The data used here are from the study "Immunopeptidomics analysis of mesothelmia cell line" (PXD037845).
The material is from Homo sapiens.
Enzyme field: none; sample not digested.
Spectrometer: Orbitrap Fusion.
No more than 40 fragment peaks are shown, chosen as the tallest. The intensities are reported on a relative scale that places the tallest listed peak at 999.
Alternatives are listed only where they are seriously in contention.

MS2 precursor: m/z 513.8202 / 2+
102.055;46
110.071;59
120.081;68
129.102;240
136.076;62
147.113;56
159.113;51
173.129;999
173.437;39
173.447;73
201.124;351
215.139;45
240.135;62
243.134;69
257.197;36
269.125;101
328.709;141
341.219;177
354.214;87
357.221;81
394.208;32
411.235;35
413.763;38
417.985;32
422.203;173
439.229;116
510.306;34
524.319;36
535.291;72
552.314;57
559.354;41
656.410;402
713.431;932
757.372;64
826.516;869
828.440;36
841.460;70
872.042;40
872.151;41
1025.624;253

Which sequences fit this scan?
SILGPGNIKK 99%

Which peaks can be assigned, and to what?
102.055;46 [n/a]
110.071;59 [n/a]
120.081;68 [n/a]
129.102;240 [y1-H2O]
136.076;62 [n/a]
147.113;56 [y1]
159.113;51 [n/a]
173.129;999 [a2]
173.437;39 [n/a]
173.447;73 [n/a]
201.124;351 [b2]
215.139;45 [n/a]
240.135;62 [n/a]
243.134;69 [n/a]
257.197;36 [y2-H2O]
269.125;101 [int. PGN]
328.709;141 [y6 2+]
341.219;177 [n/a]
354.214;87 [n/a]
357.221;81 [y7 2+]
394.208;32 [n/a]
411.235;35 [n/a]
413.763;38 [y8 2+]
417.985;32 [n/a]
422.203;173 [n/a]
439.229;116 [n/a]
510.306;34 [int. PGNIK]
524.319;36 [n/a]
535.291;72 [n/a]
552.314;57 [n/a]
559.354;41 [y5]
656.410;402 [y6]
713.431;932 [y7]
757.372;64 [n/a]
826.516;869 [y8]
828.440;36 [n/a]
841.460;70 [n/a]
872.042;40 [n/a]
872.151;41 [n/a]
1025.624;253 [n/a]

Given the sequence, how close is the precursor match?
Compared with the calculated m/z (513.8189), the error amounts to +2.4 ppm.

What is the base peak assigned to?
The m/z 173.129 peak is a2, meaning the first 2 residues (SI), charge 1+, minus CO.

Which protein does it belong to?
Ubiquitin carboxyl-terminal hydrolase 8 (USP8, P40818), residues 88 to 97.